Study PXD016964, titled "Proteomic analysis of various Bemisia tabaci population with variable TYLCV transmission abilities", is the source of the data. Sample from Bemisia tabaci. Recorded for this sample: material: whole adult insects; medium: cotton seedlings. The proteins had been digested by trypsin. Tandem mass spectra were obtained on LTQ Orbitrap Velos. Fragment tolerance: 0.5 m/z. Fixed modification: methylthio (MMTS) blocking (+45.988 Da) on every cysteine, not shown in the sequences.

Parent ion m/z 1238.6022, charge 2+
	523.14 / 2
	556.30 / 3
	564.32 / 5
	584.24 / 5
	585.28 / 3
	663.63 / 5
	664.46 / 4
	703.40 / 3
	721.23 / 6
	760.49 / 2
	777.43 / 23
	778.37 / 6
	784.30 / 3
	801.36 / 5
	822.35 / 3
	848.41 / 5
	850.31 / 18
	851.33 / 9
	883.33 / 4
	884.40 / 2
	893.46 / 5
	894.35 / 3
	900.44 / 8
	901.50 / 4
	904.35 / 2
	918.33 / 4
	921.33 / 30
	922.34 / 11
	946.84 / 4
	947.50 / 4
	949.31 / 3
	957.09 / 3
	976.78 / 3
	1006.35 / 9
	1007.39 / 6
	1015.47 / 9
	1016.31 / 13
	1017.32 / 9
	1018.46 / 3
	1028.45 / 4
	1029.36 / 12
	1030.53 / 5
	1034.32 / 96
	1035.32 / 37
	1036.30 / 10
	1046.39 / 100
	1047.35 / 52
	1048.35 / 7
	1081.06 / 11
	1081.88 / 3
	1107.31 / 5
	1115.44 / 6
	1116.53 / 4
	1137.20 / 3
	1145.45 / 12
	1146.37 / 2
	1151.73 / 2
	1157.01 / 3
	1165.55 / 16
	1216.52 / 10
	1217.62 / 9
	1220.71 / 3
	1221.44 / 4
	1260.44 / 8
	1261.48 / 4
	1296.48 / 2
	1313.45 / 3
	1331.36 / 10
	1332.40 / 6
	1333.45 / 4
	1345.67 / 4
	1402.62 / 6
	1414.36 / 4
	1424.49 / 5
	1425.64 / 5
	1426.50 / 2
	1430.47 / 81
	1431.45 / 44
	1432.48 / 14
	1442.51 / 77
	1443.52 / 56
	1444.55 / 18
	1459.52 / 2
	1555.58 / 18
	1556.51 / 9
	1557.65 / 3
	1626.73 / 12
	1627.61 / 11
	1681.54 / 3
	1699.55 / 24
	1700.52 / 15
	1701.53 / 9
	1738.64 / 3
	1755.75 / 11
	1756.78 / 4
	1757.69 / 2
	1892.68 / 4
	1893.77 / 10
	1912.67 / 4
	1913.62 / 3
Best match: SVEMHHEALPEAVPGDNVGFNVK (confidence 99%)
Modifications: none; Monoisotopic mass: 2475.1853 Da; Precursor error: +1.9 ppm; Explained intensity: 80%; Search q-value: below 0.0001; Order not fixed by the main ion series: S1-E3, G15-D16, N17-V18, G19-V22
Interpreted peaks: 584.24 b5 | 721.23 b6 | 777.43 y7 | 822.35 a7 | 850.31 b7 | 851.33 b7 13C | 921.33 b8 | 922.34 b8 13C | 946.84 y18^2 | 949.31 y9 | 1006.35 a9 | 1015.47 y19^2 | 1016.31 b9-H2O | 1017.32 b9-H2O 13C | 1028.45 y10-H2O | 1029.36 y10-NH3 | 1030.53 y10-NH3 13C | 1034.32 b9 | 1035.32 b9 13C | 1046.39 y10 | 1047.35 y10 13C | 1081.06 y20^2 | 1145.45 y11 | 1146.37 y11 13C | 1165.55 b22^2 | 1216.52 y12 | 1217.62 y12 13C | 1260.44 b11 | 1261.48 b11 13C | 1313.45 b12-H2O | 1331.36 b12 | 1332.40 b12 13C | 1345.67 y13 | 1424.49 y14-H2O | 1430.47 b13 | 1431.45 b13 13C | 1442.51 y14 | 1443.52 y14 13C | 1555.58 y15 | 1556.51 y15 13C | 1626.73 y16 | 1627.61 y16 13C | 1681.54 b16-H2O | 1699.55 b16 | 1700.52 b16 13C | 1738.64 y17-NH3 | 1755.75 y17 | 1756.78 y17 13C | 1892.68 y18 | 1912.67 b18 | 1913.62 b18 13C